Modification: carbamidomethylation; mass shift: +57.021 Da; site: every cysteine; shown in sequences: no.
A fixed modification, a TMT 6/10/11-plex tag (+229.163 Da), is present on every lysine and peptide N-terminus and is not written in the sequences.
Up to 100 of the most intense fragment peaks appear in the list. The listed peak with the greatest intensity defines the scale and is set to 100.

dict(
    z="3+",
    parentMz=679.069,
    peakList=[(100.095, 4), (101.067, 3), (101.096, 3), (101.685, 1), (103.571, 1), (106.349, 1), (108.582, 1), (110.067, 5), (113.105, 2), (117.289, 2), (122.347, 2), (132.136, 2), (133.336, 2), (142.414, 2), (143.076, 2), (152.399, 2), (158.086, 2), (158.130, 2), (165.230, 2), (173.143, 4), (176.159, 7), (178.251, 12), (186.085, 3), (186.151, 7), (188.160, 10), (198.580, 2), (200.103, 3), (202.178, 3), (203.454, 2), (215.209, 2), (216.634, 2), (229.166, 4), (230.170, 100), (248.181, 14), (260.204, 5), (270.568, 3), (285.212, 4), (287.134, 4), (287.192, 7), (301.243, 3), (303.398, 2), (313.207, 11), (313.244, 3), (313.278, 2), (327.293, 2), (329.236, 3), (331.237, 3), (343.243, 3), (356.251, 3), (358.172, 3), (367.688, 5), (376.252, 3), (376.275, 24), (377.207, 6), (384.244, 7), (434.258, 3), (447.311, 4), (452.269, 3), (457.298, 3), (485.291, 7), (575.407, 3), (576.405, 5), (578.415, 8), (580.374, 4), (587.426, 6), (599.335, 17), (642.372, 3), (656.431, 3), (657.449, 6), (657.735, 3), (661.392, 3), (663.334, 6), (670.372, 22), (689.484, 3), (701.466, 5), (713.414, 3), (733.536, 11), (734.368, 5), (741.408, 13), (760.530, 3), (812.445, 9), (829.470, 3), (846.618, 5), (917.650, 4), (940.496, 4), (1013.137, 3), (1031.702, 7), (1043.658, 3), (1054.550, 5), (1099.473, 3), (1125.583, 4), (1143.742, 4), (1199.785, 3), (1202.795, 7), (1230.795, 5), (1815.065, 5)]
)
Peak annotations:
376.28: y1
733.54: y2
846.62: y3
917.65: y4
1031.70: y5
580.37: y6++
1230.80: y7
377.21: b1
663.33: b4
734.37: b5
384.24: b2-CH4SO
485.29: b3-CH4SO
599.34: b4-CH4SO
670.37: b5-CH4SO
741.41: b6-CH4SO
812.45: b7-CH4SO
1054.55: b9-CH4SO
1125.58: b10-CH4SO
657.74: parent-CH4SO+++
230.17: cleaved tag
Possible sequences:
* M(ox)ATNAAAQNAIKK | highly likely, 90%
Theoretical neutral mass: 2034.1864 Da
Intensity explained: 48%
Protein: Talin-1 (TLN1, Q9Y490)
Position in protein: 899-911
Observed mass: 2034.185 Da
Residues the ladder does not order: A2-N4

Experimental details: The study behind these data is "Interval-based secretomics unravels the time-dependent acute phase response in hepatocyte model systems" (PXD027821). Biological source: Homo sapiens. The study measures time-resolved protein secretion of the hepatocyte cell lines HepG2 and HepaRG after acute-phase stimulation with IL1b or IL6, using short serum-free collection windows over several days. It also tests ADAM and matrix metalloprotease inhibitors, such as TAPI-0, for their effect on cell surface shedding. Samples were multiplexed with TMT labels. Experimental condition: material: secretome (cell culture supernatant). Protease for the digest: trypsin. The data come from Q Exactive.